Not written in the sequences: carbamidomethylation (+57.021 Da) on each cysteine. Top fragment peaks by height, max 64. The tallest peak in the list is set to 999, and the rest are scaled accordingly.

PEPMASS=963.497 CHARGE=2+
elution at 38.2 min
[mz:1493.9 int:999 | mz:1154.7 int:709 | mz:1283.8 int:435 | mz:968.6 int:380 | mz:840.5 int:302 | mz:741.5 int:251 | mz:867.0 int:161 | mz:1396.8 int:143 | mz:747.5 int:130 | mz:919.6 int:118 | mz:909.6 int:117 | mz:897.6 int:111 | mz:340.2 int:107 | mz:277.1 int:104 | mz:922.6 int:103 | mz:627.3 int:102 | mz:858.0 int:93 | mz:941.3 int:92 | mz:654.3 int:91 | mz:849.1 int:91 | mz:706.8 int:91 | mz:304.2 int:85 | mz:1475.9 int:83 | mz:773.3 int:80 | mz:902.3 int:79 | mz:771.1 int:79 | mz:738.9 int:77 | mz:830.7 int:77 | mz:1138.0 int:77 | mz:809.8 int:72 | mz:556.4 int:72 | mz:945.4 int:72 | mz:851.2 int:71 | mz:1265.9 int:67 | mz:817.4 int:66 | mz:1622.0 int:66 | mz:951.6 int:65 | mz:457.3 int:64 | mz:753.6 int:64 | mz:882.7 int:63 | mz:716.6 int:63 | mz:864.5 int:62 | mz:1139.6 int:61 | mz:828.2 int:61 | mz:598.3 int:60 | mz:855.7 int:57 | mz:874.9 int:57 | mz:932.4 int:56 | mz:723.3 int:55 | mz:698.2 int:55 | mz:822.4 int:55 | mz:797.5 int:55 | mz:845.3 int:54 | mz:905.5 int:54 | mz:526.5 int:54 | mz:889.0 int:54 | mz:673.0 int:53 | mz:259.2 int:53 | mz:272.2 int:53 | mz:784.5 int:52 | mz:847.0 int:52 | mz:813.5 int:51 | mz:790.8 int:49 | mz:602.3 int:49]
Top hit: GVFEPLEWQVNAVNAPR, probability 0.99
PTMs: none
Monoisotopic mass: 1924.9795 Da
Explained intensity: 52%
Bond coverage: 12 of 16
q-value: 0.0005
Precursor neutral mass: 1924.979 Da
Order not shown by the fragments: G1-F3, N14-A15, P16-R17
Peak identities: 1493.9 -> y13 | 1154.7 -> y10 | 1283.8 -> y11 | 968.6 -> y9 | 840.5 -> y8 | 741.5 -> y7 | 1396.8 -> y12 | 747.5 -> y13 2+ | 627.3 -> y6 | 304.2 -> b3 | 1475.9 -> y13-H2O | 556.4 -> y5 | 951.6 -> y9-NH3 | 457.3 -> y4 | 272.2 -> y2

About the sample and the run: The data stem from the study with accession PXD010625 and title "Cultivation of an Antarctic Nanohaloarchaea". Protein cleavage by trypsin. Instrument: Orbitrap Fusion Lumos. The fragment scans are low resolution (about ±0.5 m/z).